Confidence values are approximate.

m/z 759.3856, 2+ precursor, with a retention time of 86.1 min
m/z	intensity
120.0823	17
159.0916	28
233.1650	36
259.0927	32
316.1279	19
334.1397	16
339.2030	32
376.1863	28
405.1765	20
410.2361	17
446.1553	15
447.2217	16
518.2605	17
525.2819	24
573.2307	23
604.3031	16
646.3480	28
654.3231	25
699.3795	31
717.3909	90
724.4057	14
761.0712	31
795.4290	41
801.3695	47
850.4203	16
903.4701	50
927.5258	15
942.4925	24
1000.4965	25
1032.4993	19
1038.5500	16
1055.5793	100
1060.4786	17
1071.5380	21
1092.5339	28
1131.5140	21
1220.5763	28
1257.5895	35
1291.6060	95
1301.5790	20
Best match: IFDAAKAPIQWEE [0.99]
PTMs: none
Calculated monoisotopic mass: 1516.7562 Da
Precursor mass error: +0.3 ppm
Intensity explained: 59%
Cleavages seen: 8 of 12
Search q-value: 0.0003
Peptide ends: one end was not made by the enzyme
Residues the ladder does not order: I1-F2, P8-I9, W11-E13
Fragment matches:
120.0823	17	imm F
159.0916	28	imm W
233.1650	36	a2
259.0927	32	y2-H2O
316.1279	19	internal-WE
334.1397	16	internal-FDA
339.2030	32	?
376.1863	28	b3
405.1765	20	internal-FDAA
410.2361	17	internal-APIQ
446.1553	15	?
447.2217	16	b4
518.2605	17	b5
525.2819	24	?
573.2307	23	y4-H2O
604.3031	16	?
646.3480	28	b6
654.3231	25	internal-PIQWE
699.3795	31	b7-H2O
717.3909	90	b7
724.4057	14	?
761.0712	31	?
795.4290	41	?
801.3695	47	y6
850.4203	16	?
903.4701	50	?
927.5258	15	b9
942.4925	24	?
1000.4965	25	y8
1032.4993	19	?
1038.5500	16	b10-NH3
1055.5793	100	b10
1060.4786	17	?
1071.5380	21	y9
1092.5339	28	?
1131.5140	21	?
1220.5763	28	?
1257.5895	35	y11
1291.6060	95	?
1301.5790	20	?

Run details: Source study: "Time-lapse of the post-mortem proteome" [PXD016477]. Material from Mus musculus was analysed. The sample: strain: CBB6F1; material: mandible (dentary); genotype: wild type; treatment: post-mortem at 21 °C; time: 24 h post-mortem. For digestion, trypsin was used. The instrument was Q Exactive.